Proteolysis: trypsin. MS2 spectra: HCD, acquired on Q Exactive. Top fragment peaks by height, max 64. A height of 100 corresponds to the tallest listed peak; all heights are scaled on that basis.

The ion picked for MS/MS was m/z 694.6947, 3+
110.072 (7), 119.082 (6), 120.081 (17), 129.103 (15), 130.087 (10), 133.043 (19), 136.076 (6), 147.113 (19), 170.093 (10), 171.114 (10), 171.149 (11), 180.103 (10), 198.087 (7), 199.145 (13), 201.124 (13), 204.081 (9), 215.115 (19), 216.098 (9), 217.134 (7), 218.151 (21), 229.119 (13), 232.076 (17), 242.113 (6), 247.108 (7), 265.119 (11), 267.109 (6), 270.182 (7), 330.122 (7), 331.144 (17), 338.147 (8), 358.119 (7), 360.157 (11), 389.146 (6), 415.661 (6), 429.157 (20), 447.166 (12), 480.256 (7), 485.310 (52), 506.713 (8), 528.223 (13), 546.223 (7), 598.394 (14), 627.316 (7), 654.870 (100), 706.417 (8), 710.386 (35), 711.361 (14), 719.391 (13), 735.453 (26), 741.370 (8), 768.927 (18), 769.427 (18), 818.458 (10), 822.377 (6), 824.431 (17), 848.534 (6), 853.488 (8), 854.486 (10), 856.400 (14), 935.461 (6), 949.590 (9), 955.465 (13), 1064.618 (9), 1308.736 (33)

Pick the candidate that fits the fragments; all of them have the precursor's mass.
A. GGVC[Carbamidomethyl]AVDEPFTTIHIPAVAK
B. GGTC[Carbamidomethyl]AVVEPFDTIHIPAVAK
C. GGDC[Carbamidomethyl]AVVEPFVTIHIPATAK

B fits best. Count the b and y ions that match: 7 for A, 15 for B and 2 for C.

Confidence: high, 99%
Identified fragments:
110.072,immonium H
120.081,immonium F
129.103,y1-H2O
130.087,y1-NH3
133.043,immonium C(cam)
147.113,y1
171.114,int AV
171.149,int VV-CO
198.087,b3-H2O
199.145,int VV
201.124,y2-NH3
204.081,int C[Carbamidomethyl]A-CO
216.098,b3
218.151,y2
229.119,int VE
232.076,int C[Carbamidomethyl]A
270.182,int AVV
331.144,int C[Carbamidomethyl]AV
358.119,b4-H2O
360.157,int PFD
429.157,b5-H2O
447.166,b5
485.310,y5
528.223,b6-H2O
598.394,y6
654.870,y12(2+)
710.386,y13-H2O(2+)
719.391,y13(2+)
735.453,y7
768.927,y14(2+)
769.427,y14(2+) 13C
818.458,y15(2+)
848.534,y8
949.590,y9
1064.618,y10
1308.736,y12
Likely co-fragmented peptide: LM[Oxidation]MDGHEVTVVDNFFTGR, charge 3, m/z 695.33; its peaks: y4 480.256, y6 741.370, y7 856.400, y8 955.465